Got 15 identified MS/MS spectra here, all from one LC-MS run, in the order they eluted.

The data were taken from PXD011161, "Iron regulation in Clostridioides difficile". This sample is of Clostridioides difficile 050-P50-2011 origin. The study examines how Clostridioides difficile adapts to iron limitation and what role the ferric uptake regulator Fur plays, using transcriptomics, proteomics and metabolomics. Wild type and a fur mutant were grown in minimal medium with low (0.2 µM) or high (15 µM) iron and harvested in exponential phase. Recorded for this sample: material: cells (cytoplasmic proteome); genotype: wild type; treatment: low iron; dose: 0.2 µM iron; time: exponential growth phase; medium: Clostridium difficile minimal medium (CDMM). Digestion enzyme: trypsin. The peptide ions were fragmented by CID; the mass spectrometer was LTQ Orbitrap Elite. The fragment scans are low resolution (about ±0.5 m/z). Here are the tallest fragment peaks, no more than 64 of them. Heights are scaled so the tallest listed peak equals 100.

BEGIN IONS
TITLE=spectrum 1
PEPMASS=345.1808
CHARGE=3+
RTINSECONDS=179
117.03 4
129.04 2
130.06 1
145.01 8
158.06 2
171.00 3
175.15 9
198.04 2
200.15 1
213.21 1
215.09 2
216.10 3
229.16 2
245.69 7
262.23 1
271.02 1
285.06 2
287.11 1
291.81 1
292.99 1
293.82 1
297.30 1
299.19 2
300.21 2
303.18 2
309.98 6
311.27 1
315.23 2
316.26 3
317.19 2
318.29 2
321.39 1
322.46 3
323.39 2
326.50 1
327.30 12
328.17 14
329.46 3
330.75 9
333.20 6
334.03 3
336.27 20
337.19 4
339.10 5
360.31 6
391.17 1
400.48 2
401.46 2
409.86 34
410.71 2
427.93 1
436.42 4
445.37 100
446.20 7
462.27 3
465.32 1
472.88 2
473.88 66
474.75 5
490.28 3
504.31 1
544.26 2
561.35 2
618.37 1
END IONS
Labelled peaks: 490.28 is y(4) | 360.31 is y(6)++ | 409.86 is y(7)++ | 445.37 is y(8)++ | 473.88 is y(9)++ | 145.01 is b(2) | 216.10 is b(3) | 315.23 is b(4) | 544.26 is b(6) | 198.04 is b(3)-H2O | 117.03 is a(2)
Leading candidate: SGAVNDTNKK - firm

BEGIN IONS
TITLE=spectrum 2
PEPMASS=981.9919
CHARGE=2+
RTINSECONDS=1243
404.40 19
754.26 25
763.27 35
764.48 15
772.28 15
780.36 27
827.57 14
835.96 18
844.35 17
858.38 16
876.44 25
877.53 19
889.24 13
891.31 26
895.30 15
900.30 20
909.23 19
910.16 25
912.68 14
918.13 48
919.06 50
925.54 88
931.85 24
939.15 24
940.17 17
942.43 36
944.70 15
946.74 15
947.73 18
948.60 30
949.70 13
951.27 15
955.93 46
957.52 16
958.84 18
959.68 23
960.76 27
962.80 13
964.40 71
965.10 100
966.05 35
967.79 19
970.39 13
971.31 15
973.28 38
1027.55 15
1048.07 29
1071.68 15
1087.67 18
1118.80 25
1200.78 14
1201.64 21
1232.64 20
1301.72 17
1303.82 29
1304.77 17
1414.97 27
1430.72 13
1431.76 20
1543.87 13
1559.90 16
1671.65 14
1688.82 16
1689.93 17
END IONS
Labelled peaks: 763.27 is y(6) | 876.44 is y(7) | 1118.80 is y(9) | 1232.64 is y(10) | 1303.82 is y(11) | 1431.76 is y(12) | 895.30 is y(15)++ | 959.68 is b(9) | 1087.67 is b(10) | 1200.78 is b(11) | 1301.72 is b(12) | 1430.72 is b(13) | 1688.82 is b(15) | 909.23 is b(16)++ | 827.57 is b(8)-H2O | 942.43 is b(9)-NH3 | 404.40 is y(3) or b(4) | 1559.90 is y(13) or b(14) | 973.28 is precursor-H2O++ | 1304.77 is y(11) 13C | 1689.93 is b(15) 13C
Leading candidate: SSTQQQANNKLTEEEKK - firm

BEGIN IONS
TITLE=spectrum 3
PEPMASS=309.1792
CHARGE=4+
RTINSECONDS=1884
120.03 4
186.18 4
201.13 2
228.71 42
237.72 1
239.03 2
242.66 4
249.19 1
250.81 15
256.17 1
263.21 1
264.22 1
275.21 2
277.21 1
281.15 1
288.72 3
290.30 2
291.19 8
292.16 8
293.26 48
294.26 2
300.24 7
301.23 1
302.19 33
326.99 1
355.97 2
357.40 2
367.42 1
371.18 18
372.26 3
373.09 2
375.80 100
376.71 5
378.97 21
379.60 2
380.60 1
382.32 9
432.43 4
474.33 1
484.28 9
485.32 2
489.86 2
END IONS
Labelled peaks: 275.21 is y(2) | 302.19 is y(5)++ | 375.80 is y(6)++ | 250.81 is y(6)+++ | 432.43 is y(7)++ | 489.86 is y(8)++ | 378.97 is y(9)+++ | 371.18 is b(3) | 186.18 is b(3)++ | 484.28 is b(4) | 242.66 is b(4)++ | 293.26 is y(5)-H2O++ | 120.03 is Imm-F | 372.26 is b(3) 13C | 485.32 is b(4) 13C
Leading candidate: VRDLFEQAKK - firm

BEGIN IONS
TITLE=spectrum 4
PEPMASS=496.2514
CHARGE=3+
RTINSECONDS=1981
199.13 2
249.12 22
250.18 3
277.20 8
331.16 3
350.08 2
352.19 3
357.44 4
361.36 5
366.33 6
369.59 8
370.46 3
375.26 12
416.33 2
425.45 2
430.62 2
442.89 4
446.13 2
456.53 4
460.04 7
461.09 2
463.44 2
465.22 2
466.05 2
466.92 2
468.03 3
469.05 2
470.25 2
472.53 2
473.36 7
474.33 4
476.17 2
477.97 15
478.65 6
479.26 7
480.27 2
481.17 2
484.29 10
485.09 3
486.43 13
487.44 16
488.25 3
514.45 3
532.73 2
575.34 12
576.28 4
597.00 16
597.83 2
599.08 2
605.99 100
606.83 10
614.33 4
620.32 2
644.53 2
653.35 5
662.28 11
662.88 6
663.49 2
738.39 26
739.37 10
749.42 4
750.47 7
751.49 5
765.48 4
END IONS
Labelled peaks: 331.16 is y(3) | 575.34 is y(5) | 738.39 is y(6) | 477.97 is y(8)++ | 605.99 is y(10)++ | 277.20 is b(2) | 620.32 is b(5) | 749.42 is b(6) | 375.26 is b(6)++ | 597.00 is y(10)-H2O++ | 249.12 is a(2) | 576.28 is y(5) 13C | 739.37 is y(6) 13C
Leading candidate: YIKQSEYDEAIK - firm

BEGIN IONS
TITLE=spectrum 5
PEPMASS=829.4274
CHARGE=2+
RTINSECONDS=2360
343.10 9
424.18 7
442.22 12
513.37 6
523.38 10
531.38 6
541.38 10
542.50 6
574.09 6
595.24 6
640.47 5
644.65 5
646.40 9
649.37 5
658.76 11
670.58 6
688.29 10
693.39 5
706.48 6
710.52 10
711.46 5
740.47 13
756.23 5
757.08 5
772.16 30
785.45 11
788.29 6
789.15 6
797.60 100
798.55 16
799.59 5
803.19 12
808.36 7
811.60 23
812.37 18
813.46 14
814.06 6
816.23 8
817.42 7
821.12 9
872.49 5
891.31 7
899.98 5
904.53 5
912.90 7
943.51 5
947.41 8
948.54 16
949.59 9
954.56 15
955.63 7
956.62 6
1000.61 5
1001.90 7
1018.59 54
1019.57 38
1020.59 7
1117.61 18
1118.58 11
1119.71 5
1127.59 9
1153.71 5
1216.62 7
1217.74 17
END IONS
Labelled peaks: 531.38 is y(5) | 646.40 is y(6) | 1018.59 is y(9) | 1117.61 is y(10) | 1216.62 is y(11) | 658.76 is y(12)++ | 772.16 is y(15)++ | 343.10 is b(4) | 442.22 is b(5) | 541.38 is b(6) | 640.47 is b(7) | 1127.59 is b(11) | 904.53 is y(8)-NH3 | 1000.61 is y(9)-H2O | 424.18 is b(5)-H2O | 523.38 is b(6)-H2O | 1019.57 is y(9) 13C | 1118.58 is y(10) 13C
Leading candidate: DGGLVVVPM[Oxidation]KDSPAEK - firm

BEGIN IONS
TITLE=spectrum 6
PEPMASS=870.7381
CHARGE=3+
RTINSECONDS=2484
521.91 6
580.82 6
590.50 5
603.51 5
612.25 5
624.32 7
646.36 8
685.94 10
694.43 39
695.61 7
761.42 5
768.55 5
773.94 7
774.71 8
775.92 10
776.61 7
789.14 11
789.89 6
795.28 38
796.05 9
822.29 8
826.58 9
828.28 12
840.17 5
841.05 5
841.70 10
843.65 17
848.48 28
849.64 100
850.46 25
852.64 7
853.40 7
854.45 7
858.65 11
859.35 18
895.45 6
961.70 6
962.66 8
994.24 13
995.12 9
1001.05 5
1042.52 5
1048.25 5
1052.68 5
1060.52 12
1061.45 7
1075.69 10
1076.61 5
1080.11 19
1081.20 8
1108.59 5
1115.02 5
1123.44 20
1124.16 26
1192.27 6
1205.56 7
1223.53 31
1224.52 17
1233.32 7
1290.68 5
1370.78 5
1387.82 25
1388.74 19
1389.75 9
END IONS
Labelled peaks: 646.36 is y(5) | 761.42 is y(6) | 848.48 is y(7) | 961.70 is y(8) | 1075.69 is y(9) | 1290.68 is y(11) | 1387.82 is y(12) | 694.43 is y(12)++ | 775.92 is y(13)++ | 849.64 is y(14)++ | 994.24 is y(17)++ | 1080.11 is y(19)++ | 1123.44 is y(20)++ | 1192.27 is y(21)++ | 795.28 is y(21)+++ | 828.28 is y(22)+++ | 624.32 is b(7) | 1060.52 is b(11) | 1223.53 is b(12) | 612.25 is b(12)++ | 768.55 is b(15)++ | 1370.78 is y(12)-NH3 | 895.45 is b(10)-H2O | 1205.56 is b(12)-H2O | 822.29 is b(23)+++ or y(22)-H2O+++ | 1061.45 is b(11) 13C | 1076.61 is y(9) 13C | 1224.52 is b(12) 13C | 1388.74 is y(12) 13C
Leading candidate: AGVHSGDSTTM[Oxidation]YPSQNISDEIKEK - firm

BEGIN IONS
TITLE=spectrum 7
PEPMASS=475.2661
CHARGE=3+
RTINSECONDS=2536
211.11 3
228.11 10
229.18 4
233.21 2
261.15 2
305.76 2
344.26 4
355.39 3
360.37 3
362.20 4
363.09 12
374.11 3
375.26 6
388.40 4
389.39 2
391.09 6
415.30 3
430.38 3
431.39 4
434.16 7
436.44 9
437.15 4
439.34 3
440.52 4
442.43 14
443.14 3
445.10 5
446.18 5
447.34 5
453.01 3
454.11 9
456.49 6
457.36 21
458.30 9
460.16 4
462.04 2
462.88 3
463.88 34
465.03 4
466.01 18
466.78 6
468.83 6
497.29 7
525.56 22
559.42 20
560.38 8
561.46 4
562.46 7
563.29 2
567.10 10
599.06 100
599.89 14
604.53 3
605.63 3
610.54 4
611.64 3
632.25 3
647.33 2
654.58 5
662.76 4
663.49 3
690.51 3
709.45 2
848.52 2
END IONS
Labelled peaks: 360.37 is y(3) | 497.29 is y(4) | 709.45 is y(6) | 525.56 is y(10)++ | 599.06 is y(11)++ | 442.43 is y(12)+++ | 228.11 is b(2) | 375.26 is b(3) | 463.88 is b(9)++
Leading candidate: VQM[Oxidation]IGGIVLHQGR - firm

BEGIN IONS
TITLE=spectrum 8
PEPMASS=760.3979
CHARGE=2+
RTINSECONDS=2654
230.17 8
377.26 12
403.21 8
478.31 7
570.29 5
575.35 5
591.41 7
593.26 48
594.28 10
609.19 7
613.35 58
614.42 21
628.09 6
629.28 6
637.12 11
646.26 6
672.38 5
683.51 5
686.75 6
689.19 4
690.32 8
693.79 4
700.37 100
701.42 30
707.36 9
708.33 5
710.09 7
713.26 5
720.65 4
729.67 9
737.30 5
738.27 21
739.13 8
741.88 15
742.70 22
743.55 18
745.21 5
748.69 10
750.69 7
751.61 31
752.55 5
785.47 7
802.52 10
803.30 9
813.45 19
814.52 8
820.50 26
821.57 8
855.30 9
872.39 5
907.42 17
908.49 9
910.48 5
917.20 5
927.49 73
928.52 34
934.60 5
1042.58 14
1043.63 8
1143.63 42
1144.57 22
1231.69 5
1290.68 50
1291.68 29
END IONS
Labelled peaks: 403.21 is y(3) | 613.35 is y(5) | 700.37 is y(6) | 813.45 is y(7) | 927.49 is y(8) | 1042.58 is y(9) | 1143.63 is y(10) | 1290.68 is y(11) | 710.09 is y(12)++ | 230.17 is b(2) | 377.26 is b(3) | 478.31 is b(4) | 593.26 is b(5) | 707.36 is b(6) | 820.50 is b(7) | 907.42 is b(8) | 1231.69 is b(11) | 910.48 is y(8)-NH3 | 575.35 is b(5)-H2O | 690.32 is b(6)-NH3 | 751.61 is precursor-H2O++ | 594.28 is b(5) 13C | 614.42 is y(5) 13C | 701.42 is y(6) 13C | 708.33 is b(6) 13C | 814.52 is y(7) 13C | 821.57 is b(7) 13C | 908.49 is b(8) 13C | 928.52 is y(8) 13C | 1043.63 is y(9) 13C | 1144.57 is y(10) 13C | 1291.68 is y(11) 13C
Leading candidate: TKFTDNISPLNNR - firm

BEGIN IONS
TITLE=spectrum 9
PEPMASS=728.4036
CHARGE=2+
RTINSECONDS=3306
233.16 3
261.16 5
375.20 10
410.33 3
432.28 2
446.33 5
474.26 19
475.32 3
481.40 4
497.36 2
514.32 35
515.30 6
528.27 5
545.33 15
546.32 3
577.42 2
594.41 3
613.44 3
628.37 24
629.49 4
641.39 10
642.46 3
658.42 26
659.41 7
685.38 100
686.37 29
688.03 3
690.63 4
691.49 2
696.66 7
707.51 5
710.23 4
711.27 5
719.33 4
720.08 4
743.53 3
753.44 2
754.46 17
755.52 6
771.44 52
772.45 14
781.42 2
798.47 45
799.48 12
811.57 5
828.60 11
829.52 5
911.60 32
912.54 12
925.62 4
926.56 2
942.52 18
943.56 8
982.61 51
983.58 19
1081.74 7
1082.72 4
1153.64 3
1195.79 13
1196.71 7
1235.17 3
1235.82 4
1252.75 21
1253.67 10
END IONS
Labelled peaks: 514.32 is y(5) | 628.37 is y(6) | 685.38 is y(7) | 798.47 is y(8) | 911.60 is y(9) | 982.61 is y(10) | 1081.74 is y(11) | 1195.79 is y(12) | 261.16 is b(2) | 375.20 is b(3) | 474.26 is b(4) | 545.33 is b(5) | 658.42 is b(6) | 771.44 is b(7) | 828.60 is b(8) | 942.52 is b(9) | 1153.64 is b(11) | 1252.75 is b(12) | 497.36 is y(5)-NH3 | 781.42 is y(8)-NH3 | 528.27 is b(5)-NH3 | 641.39 is b(6)-NH3 | 753.44 is b(7)-H2O | 754.46 is b(7)-NH3 | 811.57 is b(8)-NH3 | 925.62 is b(9)-NH3 | 1235.82 is b(12)-NH3 | 233.16 is a(2) | 446.33 is a(4) | 743.53 is a(7) | 475.32 is b(4) 13C | 515.30 is y(5) 13C | 546.32 is b(5) 13C | 629.49 is y(6) 13C | 642.46 is b(6)-NH3 13C | 659.41 is b(6) 13C | 686.37 is y(7) 13C | 755.52 is b(7)-NH3 13C | 772.45 is b(7) 13C | 799.48 is y(8) 13C | 829.52 is b(8) 13C | 912.54 is y(9) 13C | 926.56 is b(9)-NH3 13C | 943.56 is b(9) 13C | 983.58 is y(10) 13C | 1082.72 is y(11) 13C | 1196.71 is y(12) 13C | 1253.67 is b(12) 13C
Leading candidate: M[Oxidation]INVALLGNPNVGK - firm

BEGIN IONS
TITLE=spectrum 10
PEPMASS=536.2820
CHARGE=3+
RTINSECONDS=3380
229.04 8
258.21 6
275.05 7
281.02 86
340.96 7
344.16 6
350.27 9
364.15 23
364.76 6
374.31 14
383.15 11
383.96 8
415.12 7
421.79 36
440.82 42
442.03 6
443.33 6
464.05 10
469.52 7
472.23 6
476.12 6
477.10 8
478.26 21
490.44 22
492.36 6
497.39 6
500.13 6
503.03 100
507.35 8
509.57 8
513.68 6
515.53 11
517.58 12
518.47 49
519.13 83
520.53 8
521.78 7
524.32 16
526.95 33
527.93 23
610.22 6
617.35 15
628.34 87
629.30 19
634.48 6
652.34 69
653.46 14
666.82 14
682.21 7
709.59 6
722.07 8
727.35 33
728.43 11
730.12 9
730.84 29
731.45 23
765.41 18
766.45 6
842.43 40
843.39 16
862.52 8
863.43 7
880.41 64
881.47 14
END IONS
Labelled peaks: 374.31 is y(3) | 652.34 is y(5) | 765.41 is y(6) | 880.41 is y(7) | 440.82 is y(7)++ | 490.44 is y(8)++ | 628.34 is b(6) | 727.35 is b(7) | 364.15 is b(7)++ | 842.43 is b(8) | 421.79 is b(8)++ | 478.26 is b(9)++ | 617.35 is b(11)++ | 666.82 is b(12)++ | 730.84 is b(13)++ | 610.22 is b(6)-H2O | 526.95 is b(10)-H2O++ | 722.07 is b(13)-H2O++ | 383.15 is b(4)-NH3 or y(6)++ | 629.30 is b(6) 13C | 653.46 is y(5) 13C | 728.43 is b(7) 13C | 766.45 is y(6) 13C | 843.39 is b(8) 13C | 881.47 is y(7) 13C
Leading candidate: DGKVDIVDLDYVQK - firm

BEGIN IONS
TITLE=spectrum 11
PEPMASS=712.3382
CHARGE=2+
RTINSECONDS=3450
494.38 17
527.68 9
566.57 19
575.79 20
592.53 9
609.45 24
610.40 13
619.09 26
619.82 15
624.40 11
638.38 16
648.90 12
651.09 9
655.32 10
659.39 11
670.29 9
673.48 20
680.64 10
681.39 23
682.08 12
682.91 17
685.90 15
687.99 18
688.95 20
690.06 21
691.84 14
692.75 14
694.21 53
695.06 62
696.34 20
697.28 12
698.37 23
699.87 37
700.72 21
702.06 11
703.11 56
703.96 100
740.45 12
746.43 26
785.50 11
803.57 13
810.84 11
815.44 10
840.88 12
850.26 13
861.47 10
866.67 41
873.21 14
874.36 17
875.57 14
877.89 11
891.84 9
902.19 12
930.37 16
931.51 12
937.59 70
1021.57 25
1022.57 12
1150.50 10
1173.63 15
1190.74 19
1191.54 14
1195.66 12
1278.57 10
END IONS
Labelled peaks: 494.38 is y(4) | 609.45 is y(5) | 746.43 is y(6) | 1021.57 is y(8) | 1150.50 is y(9) | 815.44 is b(6) | 930.37 is b(7) | 703.11 is precursor-H2O++ | 931.51 is b(7) 13C | 1022.57 is y(8) 13C
Leading candidate: WSEFQHDLFSK - firm

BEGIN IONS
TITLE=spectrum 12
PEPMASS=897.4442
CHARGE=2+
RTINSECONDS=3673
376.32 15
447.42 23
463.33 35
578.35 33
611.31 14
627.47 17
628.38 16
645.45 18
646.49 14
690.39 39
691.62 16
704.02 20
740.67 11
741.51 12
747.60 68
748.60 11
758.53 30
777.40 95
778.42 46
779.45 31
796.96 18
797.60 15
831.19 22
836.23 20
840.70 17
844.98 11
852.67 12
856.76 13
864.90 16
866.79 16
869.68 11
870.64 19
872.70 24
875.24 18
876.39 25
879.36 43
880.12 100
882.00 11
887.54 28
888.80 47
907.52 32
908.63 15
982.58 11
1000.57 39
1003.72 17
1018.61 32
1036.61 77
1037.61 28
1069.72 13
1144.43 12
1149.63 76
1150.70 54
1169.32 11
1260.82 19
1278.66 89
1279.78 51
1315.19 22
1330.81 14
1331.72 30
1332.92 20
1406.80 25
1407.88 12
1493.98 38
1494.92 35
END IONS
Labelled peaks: 376.32 is y(4) | 463.33 is y(5) | 578.35 is y(6) | 778.42 is y(8) | 907.52 is y(9) | 1036.61 is y(10) | 1149.63 is y(11) | 1278.66 is y(12) | 1406.80 is y(13) | 704.02 is y(13)++ | 1493.98 is y(14) | 747.60 is y(14)++ | 796.96 is y(15)++ | 840.70 is y(16)++ | 645.45 is b(6) | 758.53 is b(7) | 887.54 is b(8) | 1331.72 is b(12) | 627.47 is b(6)-H2O | 741.51 is b(7)-NH3 | 888.80 is precursor-H2O++ | 908.63 is y(9) 13C | 1037.61 is y(10) 13C | 1150.70 is y(11) 13C | 1279.78 is y(12) 13C | 1332.92 is b(12) 13C | 1407.88 is y(13) 13C | 1494.92 is y(14) 13C
Leading candidate: NSVSKEIEESIDSATGK - firm

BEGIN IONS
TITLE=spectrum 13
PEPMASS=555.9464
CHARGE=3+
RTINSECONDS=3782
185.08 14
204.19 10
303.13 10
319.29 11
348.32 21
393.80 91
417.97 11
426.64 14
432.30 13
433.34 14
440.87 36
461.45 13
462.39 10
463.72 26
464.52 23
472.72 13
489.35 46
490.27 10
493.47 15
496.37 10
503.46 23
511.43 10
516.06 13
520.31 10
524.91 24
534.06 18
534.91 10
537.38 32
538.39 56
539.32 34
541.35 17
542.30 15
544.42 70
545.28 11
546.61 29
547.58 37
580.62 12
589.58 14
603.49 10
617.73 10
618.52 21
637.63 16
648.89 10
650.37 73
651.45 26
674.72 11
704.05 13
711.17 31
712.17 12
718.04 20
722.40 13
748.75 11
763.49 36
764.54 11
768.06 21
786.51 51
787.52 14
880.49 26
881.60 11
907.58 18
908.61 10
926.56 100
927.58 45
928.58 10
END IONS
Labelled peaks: 319.29 is y(3) | 432.30 is y(4) | 489.35 is y(5) | 618.52 is y(6) | 786.51 is y(8) | 393.80 is y(8)++ | 472.72 is y(10)++ | 546.61 is y(11)++ | 722.40 is b(6) | 880.49 is b(8) | 440.87 is b(8)++ | 524.91 is b(10)++ | 589.58 is b(11)++ | 674.72 is b(13)++ | 718.04 is b(14)++ | 490.27 is y(5) 13C | 787.52 is y(8) 13C | 881.60 is b(8) 13C
Leading candidate: LNFSLM[Oxidation]GTPAEGLSGR - firm

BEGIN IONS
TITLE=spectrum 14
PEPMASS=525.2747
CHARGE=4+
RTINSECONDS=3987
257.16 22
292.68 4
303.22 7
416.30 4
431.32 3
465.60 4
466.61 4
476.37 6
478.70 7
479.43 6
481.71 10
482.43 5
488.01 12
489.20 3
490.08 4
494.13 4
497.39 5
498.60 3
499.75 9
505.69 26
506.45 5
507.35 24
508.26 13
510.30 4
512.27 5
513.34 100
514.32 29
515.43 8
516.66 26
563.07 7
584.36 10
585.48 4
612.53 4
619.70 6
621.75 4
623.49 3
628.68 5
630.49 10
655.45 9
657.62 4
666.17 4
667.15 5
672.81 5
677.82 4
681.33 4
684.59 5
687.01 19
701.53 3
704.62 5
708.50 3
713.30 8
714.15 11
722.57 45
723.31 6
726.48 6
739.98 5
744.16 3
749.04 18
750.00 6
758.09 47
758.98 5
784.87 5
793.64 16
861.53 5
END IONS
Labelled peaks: 303.22 is y(3) | 416.30 is y(4) | 513.34 is y(5) | 257.16 is y(5)++ | 584.36 is y(6) | 655.45 is y(7) | 726.48 is y(8) | 488.01 is b(9)++ | 630.49 is b(12)++ | 687.01 is b(13)++ | 722.57 is b(14)++ | 758.09 is b(15)++ | 793.64 is b(16)++ | 708.50 is y(8)-H2O | 713.30 is b(14)-H2O++ | 749.04 is b(15)-H2O++ | 514.32 is y(5) 13C | 585.48 is y(6) 13C
Leading candidate: DGSTKEDQLVDALAAAPIAGR - firm

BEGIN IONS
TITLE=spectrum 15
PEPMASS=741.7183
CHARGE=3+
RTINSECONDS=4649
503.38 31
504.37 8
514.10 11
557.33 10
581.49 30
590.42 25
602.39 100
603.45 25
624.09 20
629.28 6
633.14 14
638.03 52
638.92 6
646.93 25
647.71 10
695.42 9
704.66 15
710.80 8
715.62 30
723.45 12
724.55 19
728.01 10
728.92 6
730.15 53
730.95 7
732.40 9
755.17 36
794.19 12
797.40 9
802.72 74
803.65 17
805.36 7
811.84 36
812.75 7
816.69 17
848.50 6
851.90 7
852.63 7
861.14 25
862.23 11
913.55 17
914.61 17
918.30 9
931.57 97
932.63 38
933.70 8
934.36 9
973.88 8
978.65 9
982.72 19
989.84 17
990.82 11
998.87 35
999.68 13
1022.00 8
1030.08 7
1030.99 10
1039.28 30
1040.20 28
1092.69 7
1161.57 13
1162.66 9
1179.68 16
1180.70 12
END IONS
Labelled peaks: 503.38 is y(4) | 602.39 is y(5) | 715.62 is y(6) | 816.69 is y(7) | 931.57 is y(8) | 624.09 is y(11)++ | 802.72 is y(14)++ | 998.87 is y(17)++ | 848.50 is b(7) | 1092.69 is b(9) | 1179.68 is b(10) | 590.42 is b(10)++ | 646.93 is b(11)++ | 704.66 is b(12)++ | 755.17 is b(13)++ | 811.84 is b(14)++ | 861.14 is b(15)++ | 918.30 is b(16)++ | 982.72 is b(17)++ | 1039.28 is b(18)++ | 913.55 is y(8)-H2O | 914.61 is y(8)-NH3 | 581.49 is b(10)-H2O++ | 638.03 is b(11)-H2O++ | 695.42 is b(12)-H2O++ | 1030.08 is b(18)-H2O++ | 504.37 is y(4) 13C | 603.45 is y(5) 13C | 932.63 is y(8) 13C | 1180.70 is b(10) 13C
Leading candidate: NLTYKDIEDSIDTIVNEIK - firm